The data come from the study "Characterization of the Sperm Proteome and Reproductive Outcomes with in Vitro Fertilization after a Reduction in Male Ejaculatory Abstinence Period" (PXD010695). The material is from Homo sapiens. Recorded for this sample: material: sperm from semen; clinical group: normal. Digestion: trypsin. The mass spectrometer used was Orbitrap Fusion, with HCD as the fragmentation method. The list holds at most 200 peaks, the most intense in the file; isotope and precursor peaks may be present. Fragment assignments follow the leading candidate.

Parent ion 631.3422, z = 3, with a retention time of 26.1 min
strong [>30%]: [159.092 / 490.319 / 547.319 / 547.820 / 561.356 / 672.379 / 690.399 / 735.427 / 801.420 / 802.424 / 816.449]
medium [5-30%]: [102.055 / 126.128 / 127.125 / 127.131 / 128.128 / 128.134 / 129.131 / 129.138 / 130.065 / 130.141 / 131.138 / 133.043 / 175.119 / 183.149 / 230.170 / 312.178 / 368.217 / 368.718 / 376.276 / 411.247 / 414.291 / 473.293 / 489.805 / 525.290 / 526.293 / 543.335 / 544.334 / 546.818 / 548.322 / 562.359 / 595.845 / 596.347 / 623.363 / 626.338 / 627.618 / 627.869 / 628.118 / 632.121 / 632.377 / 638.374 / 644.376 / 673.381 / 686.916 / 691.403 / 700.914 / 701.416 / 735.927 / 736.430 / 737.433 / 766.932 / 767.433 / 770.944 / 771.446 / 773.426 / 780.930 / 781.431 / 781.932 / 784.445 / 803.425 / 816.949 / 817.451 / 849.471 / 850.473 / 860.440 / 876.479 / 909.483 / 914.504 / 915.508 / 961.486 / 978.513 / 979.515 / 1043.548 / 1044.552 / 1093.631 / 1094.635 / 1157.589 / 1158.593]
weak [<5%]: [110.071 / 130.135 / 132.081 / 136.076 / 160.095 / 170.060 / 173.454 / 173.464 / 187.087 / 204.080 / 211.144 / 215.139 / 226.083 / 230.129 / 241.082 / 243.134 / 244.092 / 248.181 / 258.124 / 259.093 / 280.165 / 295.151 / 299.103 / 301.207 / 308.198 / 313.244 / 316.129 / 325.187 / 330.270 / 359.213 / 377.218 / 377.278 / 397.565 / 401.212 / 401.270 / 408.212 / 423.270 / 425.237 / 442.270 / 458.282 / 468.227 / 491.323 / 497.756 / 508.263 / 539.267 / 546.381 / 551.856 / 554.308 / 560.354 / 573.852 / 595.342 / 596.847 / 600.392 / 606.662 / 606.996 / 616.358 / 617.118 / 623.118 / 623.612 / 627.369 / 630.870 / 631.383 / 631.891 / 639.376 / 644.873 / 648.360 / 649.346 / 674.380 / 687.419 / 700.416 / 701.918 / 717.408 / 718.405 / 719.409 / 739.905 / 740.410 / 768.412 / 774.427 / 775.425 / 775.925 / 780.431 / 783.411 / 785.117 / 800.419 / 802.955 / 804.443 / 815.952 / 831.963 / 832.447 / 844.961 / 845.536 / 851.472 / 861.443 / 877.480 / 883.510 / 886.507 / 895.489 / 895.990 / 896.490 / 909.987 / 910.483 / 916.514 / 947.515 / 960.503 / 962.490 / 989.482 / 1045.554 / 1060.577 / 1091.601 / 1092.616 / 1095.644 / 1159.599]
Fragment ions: 175.12: y1+ +R; 312.18: y2+ +H; 411.25: y3+ +V; 525.29: y4+ +N; 638.37: y5+ +L; 735.43: y6+ +P; 368.22: y6++; 849.47: y7+ +N; 425.24: y7++; 978.51: y8+ +E; 1091.60: y9+ +L; 301.21: b1+ +[+229.1629]-A; 414.29: b2+ +L; 543.34: b3+ +E; 672.38: b4+ +E; 801.42: b5+ +E; 914.50: b6+ +L; 1043.55: b7+ +E; 1157.59: b8+ +N; 295.15: y2-NH3+; 508.26: y4-NH3+; 718.41: y6-NH3+; 832.45: y7-NH3+; 960.50: y8-H2O+; 961.49: y8-NH3+; 783.41: b5-H2O+; 773.43: a5+; 886.51: a6+; 325.19: int NPL; 102.06: imm E; 110.07: imm H; 230.17: whole tag; 126.13: reporter; 127.13: reporter; 127.13: reporter; 128.13: reporter; 128.13: reporter; 129.13: reporter; 129.14: reporter; 130.14: reporter; 130.14: reporter; 131.14: reporter; 368.72: y6++ isotope; 526.29: y4+ isotope; 544.33: b3+ isotope; 639.38: y5+ isotope; 673.38: b4+ isotope; 674.38: b4+ 2nd isotope; 719.41: y6-NH3+ isotope; 736.43: y6+ isotope; 737.43: y6+ 2nd isotope; 774.43: a5+ isotope; 802.42: b5+ isotope; 803.43: b5+ 2nd isotope; 850.47: y7+ isotope; 851.47: y7+ 2nd isotope; 915.51: b6+ isotope; 916.51: b6+ 2nd isotope; 962.49: y8-NH3+ isotope; 979.52: y8+ isotope; 1044.55: b7+ isotope; 1045.55: b7+ 2nd isotope; 1158.59: b8+ isotope; 1159.60: b8+ 2nd isotope
Best hit: [+229.1629]-ALEEELENPLNVHR [99%]
Theoretical neutral mass: 1891.0002 Da
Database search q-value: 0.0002
Protein: Cilia- and flagella-associated protein 58 (CFAP58, Q5T655)
Protein positions: 699-712
Measured neutral mass: 1891.005 Da
Stretches of unproven order: none